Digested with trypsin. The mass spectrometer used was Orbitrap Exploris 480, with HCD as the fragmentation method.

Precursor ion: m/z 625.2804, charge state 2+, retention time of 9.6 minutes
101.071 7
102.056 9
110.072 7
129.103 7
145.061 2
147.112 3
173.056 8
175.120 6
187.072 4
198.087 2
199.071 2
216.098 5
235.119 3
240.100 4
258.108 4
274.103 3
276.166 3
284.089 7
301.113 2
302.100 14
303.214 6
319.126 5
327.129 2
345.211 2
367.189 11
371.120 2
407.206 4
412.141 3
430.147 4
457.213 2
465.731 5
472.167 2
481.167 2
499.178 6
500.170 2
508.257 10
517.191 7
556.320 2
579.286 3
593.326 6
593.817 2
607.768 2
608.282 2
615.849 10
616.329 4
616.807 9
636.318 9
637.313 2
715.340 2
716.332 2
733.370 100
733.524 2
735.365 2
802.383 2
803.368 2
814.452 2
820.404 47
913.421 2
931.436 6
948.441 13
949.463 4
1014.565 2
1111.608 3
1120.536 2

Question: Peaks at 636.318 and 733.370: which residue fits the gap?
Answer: The difference is 97.052, which corresponds to proline (P), residue mass 97.053.

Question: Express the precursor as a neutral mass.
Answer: Mass (neutral) 1248.546 Da, computed as (m/z − 1.00728) × 2.

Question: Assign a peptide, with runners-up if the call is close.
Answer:
  DGEQSPGATMTR (prob. 99%)

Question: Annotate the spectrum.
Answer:
733.370	y7
820.404	y8
302.100	b3
367.189	y7++
508.257	y4
636.318	y6
102.056	imm E
173.056	b2
284.089	b3-H2O
101.071	imm Q
517.191	b5
931.436	y9-NH3
499.178	b5-H2O
175.120	y1
216.098	int QS
465.731	y9-H2O++
187.072	int GE
240.100	int EQ-H2O
258.108	int EQ
407.206	y3
274.103	a3
276.166	y2
802.383	y8-H2O
198.087	int QS-H2O
500.170	b5-NH3
145.061	a2
803.368	y8-NH3

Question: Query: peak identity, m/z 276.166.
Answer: The signal at m/z 276.166 is annotated y2: the last 2 residues (TR), charge 1+.

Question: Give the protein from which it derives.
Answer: 2-isopropylmalate synthase (leuA, A0A4P6HM07, Solidesulfovibrio carbinolicus), residues 16 to 27.